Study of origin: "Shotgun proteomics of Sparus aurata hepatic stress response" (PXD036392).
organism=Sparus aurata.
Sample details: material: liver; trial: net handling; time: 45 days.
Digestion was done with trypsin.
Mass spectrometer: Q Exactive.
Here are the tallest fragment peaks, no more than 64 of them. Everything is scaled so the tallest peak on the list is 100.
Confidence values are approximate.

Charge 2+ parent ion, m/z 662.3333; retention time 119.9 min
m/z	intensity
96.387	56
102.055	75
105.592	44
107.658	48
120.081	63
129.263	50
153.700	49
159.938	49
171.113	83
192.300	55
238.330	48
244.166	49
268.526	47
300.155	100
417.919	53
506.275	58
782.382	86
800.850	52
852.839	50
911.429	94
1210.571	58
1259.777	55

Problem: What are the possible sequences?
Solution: IGELEFESLMR
Confidence in the match: very high

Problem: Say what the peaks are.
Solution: immonium E 102.055; immonium F 120.081; b2 171.113; b3 300.155; y4 506.275; y6 782.382; y7 911.429; y10 1210.571

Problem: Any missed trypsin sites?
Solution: There are none.